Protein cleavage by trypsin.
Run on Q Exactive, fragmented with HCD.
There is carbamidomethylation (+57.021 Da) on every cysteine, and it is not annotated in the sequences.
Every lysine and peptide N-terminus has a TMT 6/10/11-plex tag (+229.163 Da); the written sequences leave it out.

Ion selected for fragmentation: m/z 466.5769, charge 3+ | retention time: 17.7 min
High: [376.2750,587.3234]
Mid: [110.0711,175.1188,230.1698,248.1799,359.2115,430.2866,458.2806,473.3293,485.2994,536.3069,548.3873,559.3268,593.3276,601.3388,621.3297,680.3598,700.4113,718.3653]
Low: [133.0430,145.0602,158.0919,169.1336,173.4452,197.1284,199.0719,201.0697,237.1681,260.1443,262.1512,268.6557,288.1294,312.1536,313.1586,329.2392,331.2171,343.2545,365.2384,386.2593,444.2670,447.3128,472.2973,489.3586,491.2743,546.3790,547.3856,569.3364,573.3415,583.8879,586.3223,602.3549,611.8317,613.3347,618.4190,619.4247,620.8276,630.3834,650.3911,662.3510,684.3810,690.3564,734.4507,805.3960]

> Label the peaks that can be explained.
* 376.2750 = y1 +K
* 536.3069 = y2 +C
* 268.6557 = y2^2+
* 593.3276 = y3 +G
* 680.3598 = y4 +S
* 359.2115 = b1 +E
* 458.2806 = b2 +V
* 587.3234 = b3 +E
* 718.3653 = b4 +M
* 805.3960 = b5 +S
* 260.1443 = y2-17^2+
* 662.3510 = y4-18
* 331.2171 = a1
* 430.2866 = a2
* 559.3268 = a3
* 145.0602 = int. SG
* 133.0430 = imm(C(cam))
* 230.1698 = whole tag

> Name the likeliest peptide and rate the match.
#1 EVEMSGCK: near certain, 99%

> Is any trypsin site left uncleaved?
Count: 0.

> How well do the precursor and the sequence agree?
The deviation from the calculated m/z of 466.5771 is -0.5 ppm.

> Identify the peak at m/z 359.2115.
The peak at m/z 359.2115 belongs to b1, i.e. the first residue (E), charge 1+.

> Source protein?
ATP-citrate synthase alpha chain protein 1 (ACLA-1, Q9SGY2), residues 92 to 99 (not unique: other genes encoding it, 3).